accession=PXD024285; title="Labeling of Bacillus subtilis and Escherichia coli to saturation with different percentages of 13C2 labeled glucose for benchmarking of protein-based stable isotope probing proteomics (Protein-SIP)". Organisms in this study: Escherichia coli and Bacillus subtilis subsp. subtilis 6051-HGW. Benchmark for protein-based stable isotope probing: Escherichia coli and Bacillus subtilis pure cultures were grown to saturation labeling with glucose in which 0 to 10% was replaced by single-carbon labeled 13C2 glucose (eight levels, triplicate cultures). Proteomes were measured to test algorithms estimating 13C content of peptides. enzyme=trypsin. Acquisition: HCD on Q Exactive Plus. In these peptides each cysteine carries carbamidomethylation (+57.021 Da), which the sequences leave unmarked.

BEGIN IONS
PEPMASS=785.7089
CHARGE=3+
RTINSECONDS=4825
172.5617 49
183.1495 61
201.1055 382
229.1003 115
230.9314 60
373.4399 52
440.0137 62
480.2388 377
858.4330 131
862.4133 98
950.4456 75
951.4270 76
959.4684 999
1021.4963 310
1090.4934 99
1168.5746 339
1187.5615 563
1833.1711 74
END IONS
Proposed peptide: AKGSALGSDAYFPMPDTVEEAAK
Reliability: probable
Mods: none | Calculated monoisotopic mass: 2354.1100 Da | Precursor error: -2.2 ppm | Intensity explained: 85% | Backbone bonds with an ion: 5 of 22 | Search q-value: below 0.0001 | Residues the ladder does not order: A1-A10, P13-M14, D16-K23
Fragment assignments: [(862.4133, "y8"), (959.4684, "y9"), (480.2388, "y9++"), (1187.5615, "y11"), (858.4330, "b10"), (1021.4963, "b11"), (1168.5746, "b12"), (201.1055, "y4-NH3++"), (229.1003, "int(PM)")]